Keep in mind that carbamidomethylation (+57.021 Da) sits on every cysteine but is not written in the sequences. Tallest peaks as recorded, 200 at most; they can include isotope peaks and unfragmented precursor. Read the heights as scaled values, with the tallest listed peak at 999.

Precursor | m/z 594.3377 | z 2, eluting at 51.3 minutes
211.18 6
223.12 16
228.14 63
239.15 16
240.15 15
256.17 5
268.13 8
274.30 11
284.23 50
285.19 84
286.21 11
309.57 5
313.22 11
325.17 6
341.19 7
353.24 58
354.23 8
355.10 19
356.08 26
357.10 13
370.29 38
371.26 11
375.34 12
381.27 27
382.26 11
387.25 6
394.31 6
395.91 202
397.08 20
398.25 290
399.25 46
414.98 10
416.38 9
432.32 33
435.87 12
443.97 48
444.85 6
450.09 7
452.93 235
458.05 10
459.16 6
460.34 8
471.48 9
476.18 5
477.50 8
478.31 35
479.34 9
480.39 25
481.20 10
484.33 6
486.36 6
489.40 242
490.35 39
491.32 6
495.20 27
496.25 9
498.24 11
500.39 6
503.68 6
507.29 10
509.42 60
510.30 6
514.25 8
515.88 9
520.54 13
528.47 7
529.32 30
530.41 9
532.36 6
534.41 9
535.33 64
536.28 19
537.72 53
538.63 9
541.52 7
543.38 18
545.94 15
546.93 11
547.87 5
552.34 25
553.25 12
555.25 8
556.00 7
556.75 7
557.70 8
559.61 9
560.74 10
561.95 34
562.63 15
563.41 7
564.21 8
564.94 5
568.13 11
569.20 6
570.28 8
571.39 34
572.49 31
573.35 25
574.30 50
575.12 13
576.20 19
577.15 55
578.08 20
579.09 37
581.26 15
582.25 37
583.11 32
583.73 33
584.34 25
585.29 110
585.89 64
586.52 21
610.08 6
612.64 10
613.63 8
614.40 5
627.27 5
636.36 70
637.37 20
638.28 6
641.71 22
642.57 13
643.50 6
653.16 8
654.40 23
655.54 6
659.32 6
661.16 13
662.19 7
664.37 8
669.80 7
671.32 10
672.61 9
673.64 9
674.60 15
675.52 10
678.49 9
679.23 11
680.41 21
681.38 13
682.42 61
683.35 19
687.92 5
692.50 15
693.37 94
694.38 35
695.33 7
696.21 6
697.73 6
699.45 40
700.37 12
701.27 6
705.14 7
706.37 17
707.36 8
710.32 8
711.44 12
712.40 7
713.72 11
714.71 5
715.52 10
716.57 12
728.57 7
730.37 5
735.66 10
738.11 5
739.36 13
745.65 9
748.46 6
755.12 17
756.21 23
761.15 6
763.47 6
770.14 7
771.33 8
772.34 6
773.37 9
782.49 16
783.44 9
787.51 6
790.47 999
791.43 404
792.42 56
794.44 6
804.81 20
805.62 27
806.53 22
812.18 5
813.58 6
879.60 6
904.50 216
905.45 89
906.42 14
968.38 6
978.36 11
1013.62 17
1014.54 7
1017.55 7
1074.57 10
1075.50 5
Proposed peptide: LGINPGFGGTVR
Confidence: 99%
Formula: C53H86N16O15
Precursor error: +12.6 ppm
Backbone bonds with an ion: 7 of 11
Neutral mass: 1186.661 Da
Fragment ions: [(284.23, "b3+"), (370.29, "a4+"), (381.27, "b4-NH3+"), (395.91, "y8++"), (398.25, "b4+"), (399.25, "b4+ isotope"), (432.32, "y4+"), (452.93, "y9++"), (478.31, "b5-NH3+"), (479.34, "b5-NH3+ isotope"), (489.40, "y5+"), (490.35, "y5+ isotope"), (509.42, "y10++"), (535.33, "b6-NH3+"), (536.28, "b6-NH3+ isotope"), (552.34, "b6+"), (553.25, "b6+ isotope"), (585.29, "prec-H2O++"), (636.36, "y6+"), (637.37, "y6+ isotope"), (682.42, "b7-NH3+"), (683.35, "b7-NH3+ isotope"), (693.37, "y7+"), (694.38, "y7+ isotope"), (699.45, "b7+"), (700.37, "b7+ isotope"), (790.47, "y8+"), (791.43, "y8+ isotope"), (904.50, "y9+"), (905.45, "y9+ isotope")]

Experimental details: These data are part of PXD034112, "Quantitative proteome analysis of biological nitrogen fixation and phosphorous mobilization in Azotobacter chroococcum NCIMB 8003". Experimental condition: organism: Azotobacter chroococcum; strain: NCIMB 8003; material: cells. Peptides were generated by digestion with trypsin. Instrument used: Orbitrap Fusion. Fragmentation used: CID. Fragment masses are of low resolution, good to about 0.5 m/z.